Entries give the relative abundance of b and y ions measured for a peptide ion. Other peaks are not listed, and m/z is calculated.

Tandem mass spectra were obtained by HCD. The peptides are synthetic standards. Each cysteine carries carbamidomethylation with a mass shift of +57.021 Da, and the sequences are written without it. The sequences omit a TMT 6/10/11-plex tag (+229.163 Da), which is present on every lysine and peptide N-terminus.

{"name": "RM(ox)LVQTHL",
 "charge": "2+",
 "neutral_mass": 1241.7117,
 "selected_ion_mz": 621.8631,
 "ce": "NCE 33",
 "peak_list": [[269.161,99,"y2"],[370.208,33,"y3"],[386.271,12,"b1"],[437.263,17,"b5++"],[487.786,26,"b6++"],[498.267,9,"y4"],[556.316,100,"b7++"],[597.336,6,"y5"],[710.420,4,"y6"],[745.459,12,"b4"],[857.455,3,"y7"],[873.518,17,"b5"],[974.565,21,"b6"]]}

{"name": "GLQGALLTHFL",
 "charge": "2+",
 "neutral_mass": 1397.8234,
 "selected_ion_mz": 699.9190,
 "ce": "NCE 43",
 "peak_list": [[132.102,1,"y1"],[279.170,10,"y2"],[287.192,15,"b1"],[400.276,20,"b2"],[416.229,11,"y3"],[517.277,1,"y4"],[528.334,19,"b3"],[585.356,42,"b4"],[656.393,100,"b5"],[769.477,75,"b6"],[882.561,27,"b7"],[983.609,11,"b8"]]}

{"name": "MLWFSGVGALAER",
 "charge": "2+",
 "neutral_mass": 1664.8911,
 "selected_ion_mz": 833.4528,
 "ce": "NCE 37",
 "peak_list": [[175.119,60,"y1"],[304.162,5,"y2"],[361.211,100,"b1"],[375.199,7,"y3"],[474.295,83,"b2"],[488.283,5,"y4"],[559.320,4,"y5"],[616.341,12,"y6"],[660.374,45,"b3"],[715.410,5,"y7"],[772.431,19,"y8"],[807.443,26,"b4"],[859.463,40,"y9"],[894.474,13,"b5"],[951.496,31,"b6"],[1006.532,56,"y10"],[1050.564,13,"b7"],[1107.586,18,"b8"],[1178.623,21,"b9"],[1192.611,60,"y11"],[1291.707,7,"b10"],[1305.695,47,"y12"],[1362.744,3,"b11"],[1491.787,9,"b12"]]}